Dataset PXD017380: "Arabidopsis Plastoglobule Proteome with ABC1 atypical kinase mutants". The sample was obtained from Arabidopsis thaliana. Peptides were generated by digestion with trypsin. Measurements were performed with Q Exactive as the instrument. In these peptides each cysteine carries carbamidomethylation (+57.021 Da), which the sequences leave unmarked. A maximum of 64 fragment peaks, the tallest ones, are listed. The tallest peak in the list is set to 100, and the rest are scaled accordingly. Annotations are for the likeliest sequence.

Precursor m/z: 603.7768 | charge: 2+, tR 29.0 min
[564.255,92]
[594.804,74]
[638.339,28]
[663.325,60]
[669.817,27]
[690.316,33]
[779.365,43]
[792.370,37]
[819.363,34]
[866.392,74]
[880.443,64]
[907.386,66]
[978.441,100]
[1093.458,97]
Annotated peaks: 564.255 = y5+ | 663.325 = y6+ | 792.370 = y7+ | 907.386 = y8+ | 978.441 = y9+ | 1093.458 = y10+
Putative peptide: LDADEVMSGNR [99%]
Mods: none | Theoretical neutral mass: 1205.5347 Da | Error: +3.6 ppm | Backbone bonds with an ion: 6 of 10 | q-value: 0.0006 | Measured neutral mass: 1205.539 Da | Order taken from the database: M7-R11